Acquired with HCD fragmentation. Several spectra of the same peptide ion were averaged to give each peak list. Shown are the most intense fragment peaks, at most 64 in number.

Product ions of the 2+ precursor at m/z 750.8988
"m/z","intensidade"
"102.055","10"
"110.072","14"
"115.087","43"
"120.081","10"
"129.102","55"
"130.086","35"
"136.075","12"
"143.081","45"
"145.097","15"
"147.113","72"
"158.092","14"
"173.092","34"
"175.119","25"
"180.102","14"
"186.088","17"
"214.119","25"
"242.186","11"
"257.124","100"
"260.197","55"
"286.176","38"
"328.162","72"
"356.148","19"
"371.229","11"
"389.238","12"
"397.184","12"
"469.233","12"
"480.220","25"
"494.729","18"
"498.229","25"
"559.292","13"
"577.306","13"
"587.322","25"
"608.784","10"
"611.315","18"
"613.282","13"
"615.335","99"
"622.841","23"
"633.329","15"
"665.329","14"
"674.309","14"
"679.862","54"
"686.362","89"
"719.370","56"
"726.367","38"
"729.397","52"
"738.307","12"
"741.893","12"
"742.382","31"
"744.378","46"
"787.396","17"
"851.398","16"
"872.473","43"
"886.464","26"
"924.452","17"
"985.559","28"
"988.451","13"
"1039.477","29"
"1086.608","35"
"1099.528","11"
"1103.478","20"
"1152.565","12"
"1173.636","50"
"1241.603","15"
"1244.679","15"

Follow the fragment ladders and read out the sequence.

Taking the precursor at m/z 750.8988 with its charge of 2+, we get a neutral mass of 1499.783 Da.

y series read C-terminus first; origin at water plus a proton (19.018):
y1 147.113: +128.095 = K
y2 260.197: +113.084 = L/I
y3 389.238: +129.041 = E
y5 615.335: +226.097 = tentatively E + P, order unknown
y6 744.378: +129.043 = E
y7 872.473: +128.095 = K
y8 985.559: +113.086 = L/I
y9 1086.608: +101.049 = T
y10 1173.636: +87.028 = S
y11 1244.679: +71.043 = A
Remaining mass between the last y ion and MH+: 256.11 = maybe Q + Q

b series, N-terminal end first, starting from the mass of a proton (1.007):
b 143.081: +142.074 = maybe A + A
b 257.124: +114.043 = N
b 328.162: +71.038 = A
b 886.464: +558.302 = a gap (residues unknown)
b 1241.603: +355.139 = a gap (residues unknown)
Mass difference, last b ion to MH+ minus H2O: 241.18 = tentatively K + L/I, order unknown

Sequence with mass gaps: {142.074}NASTLKE{226.097}ELK. L = Leu or Ile.

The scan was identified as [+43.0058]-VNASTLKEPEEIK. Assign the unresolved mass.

[+43.0058]-V accounts for the 142.074 gap (calc. 142.074).
PE accounts for the 226.097 gap (calc. 226.095).
The peptide's calculated mass is 1499.783 Da.

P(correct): 0.99
Fragment ions: [(102.055, "immonium E"), (115.087, "a1"), (129.102, "y1-H2O"), (130.086, "y1-NH3"), (143.081, "b1"), (147.113, "y1"), (158.092, "int. NA-CO"), (186.088, "int. NA"), (242.186, "y2-H2O"), (257.124, "b2"), (260.197, "y2"), (328.162, "b3"), (356.148, "int. EPE"), (371.229, "y3-H2O"), (389.238, "y3"), (397.184, "b4-H2O"), (469.233, "int. PEEI"), (498.229, "b5-H2O"), (587.322, "y10²⁺"), (611.315, "b6-H2O"), (615.335, "y5"), (622.841, "y11²⁺"), (679.862, "y12²⁺"), (726.367, "y6-H2O"), (741.893, "prec-H2O²⁺"), (742.382, "prec-NH3²⁺"), (744.378, "y6"), (872.473, "y7"), (886.464, "b8"), (985.559, "y8"), (1086.608, "y9"), (1173.636, "y10"), (1241.603, "b11"), (1244.679, "y11")]